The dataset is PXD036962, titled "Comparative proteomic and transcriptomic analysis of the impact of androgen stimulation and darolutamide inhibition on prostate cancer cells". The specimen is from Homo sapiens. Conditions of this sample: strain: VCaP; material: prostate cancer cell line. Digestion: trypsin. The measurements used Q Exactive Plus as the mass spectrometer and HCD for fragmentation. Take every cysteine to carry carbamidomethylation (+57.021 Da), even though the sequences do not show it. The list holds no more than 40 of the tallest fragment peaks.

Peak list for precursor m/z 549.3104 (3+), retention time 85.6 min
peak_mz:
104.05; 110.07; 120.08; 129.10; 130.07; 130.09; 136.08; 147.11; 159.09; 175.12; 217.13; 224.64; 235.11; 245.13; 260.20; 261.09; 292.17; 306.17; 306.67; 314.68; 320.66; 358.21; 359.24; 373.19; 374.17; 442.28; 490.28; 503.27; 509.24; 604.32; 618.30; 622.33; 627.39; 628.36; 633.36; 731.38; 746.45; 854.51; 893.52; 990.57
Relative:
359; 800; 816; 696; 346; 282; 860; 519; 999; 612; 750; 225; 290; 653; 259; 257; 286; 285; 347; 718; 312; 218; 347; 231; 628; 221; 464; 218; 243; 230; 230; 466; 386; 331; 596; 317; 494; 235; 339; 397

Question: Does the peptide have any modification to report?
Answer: No.

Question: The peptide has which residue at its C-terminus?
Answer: Residue: lysine (K).

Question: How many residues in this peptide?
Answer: Its length is 13 residues.

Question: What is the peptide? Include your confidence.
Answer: KHNYLPFIMELLK
Match confidence: firm
Other contenders: none close

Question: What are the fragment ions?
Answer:
104.05	Imm-M
110.07	Imm-H
120.08	Imm-F
129.10	y1-H2O
130.09	y1-NH3
136.08	Imm-Y
147.11	y1
260.20	y2
358.21	internal LPF
374.17	internal IME
618.30	internal PFIME
633.36	y5
731.38	internal PFIMEL
746.45	y6
893.52	y7
990.57	y8

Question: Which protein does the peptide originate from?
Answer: Ubiquitin carboxyl-terminal hydrolase isozyme L5 (UCHL5, Q9Y5K5), residues 289 to 301.